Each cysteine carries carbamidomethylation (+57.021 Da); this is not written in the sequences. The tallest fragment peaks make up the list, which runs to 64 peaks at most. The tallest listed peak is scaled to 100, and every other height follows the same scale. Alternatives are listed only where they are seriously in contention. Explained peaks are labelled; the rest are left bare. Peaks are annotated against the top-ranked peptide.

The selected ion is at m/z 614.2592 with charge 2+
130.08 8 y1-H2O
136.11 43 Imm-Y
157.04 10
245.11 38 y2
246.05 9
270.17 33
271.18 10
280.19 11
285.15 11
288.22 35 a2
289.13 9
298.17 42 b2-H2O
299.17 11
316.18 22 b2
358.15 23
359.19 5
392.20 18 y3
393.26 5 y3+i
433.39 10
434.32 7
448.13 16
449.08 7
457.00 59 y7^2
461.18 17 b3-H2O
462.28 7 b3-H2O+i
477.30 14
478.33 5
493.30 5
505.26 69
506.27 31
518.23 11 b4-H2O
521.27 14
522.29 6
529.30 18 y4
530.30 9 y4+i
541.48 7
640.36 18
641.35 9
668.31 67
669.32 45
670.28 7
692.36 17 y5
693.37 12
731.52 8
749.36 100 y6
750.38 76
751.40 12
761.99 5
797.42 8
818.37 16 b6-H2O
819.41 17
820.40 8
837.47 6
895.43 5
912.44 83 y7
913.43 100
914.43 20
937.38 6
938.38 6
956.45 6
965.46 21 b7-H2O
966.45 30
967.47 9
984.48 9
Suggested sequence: EWYGYHFPE (very high, 99%)
Elemental formula: C61H70N12O16; Monoisotopic mass: 1226.5033 Da; Precursor mass error: +0.5 ppm; Cleavages seen: 6 of 8; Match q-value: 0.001; Residues whose order the peaks leave open: E1-W2, P8-E9

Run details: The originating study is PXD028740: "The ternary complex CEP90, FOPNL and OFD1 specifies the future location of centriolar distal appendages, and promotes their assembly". Organism(s): Homo sapiens. Protease used: trypsin. The spectra come from Orbitrap Fusion, and fragmentation was by CID. The fragment scans are low resolution (about ±0.5 m/z).